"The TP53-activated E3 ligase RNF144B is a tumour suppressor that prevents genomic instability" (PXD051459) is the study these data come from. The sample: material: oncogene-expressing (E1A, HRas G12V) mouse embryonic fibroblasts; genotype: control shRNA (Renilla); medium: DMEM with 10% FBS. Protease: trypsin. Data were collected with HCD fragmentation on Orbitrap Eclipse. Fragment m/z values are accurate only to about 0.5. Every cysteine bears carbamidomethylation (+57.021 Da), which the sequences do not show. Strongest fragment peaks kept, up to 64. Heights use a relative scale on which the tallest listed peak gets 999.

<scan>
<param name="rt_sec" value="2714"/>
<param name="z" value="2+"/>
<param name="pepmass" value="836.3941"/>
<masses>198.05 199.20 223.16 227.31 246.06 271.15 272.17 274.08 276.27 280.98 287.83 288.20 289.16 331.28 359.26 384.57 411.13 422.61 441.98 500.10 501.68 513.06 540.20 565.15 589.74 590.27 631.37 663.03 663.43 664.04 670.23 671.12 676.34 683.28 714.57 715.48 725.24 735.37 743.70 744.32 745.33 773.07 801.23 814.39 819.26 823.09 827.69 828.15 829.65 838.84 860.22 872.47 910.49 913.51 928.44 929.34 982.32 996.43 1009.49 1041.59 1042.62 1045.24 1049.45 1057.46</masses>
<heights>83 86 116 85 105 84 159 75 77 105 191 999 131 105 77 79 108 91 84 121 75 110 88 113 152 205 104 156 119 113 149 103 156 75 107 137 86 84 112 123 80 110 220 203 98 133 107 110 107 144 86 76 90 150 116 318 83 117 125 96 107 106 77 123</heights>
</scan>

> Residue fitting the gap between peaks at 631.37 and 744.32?
Subtraction gives 112.95, which matches the residue mass of leucine or isoleucine (L/I) (113.08).

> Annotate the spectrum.
y2 288.20 | y4 500.10 | y5 663.43 | y7 928.44 | y8 1041.59 | y9²⁺ 589.74 | b4 631.37 | b5 744.32 | b6 872.47 | b7 1009.49 | y2-NH3 271.15 | y7-H2O 910.49 | precursor-H2O²⁺ 827.69

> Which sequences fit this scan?
WFCHIQHYPDIR (prob. 99%)

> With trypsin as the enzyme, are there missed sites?
No missed sites.

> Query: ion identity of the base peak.
Peak m/z 288.20 -> y2: the last 2 residues (IR), charge 1+.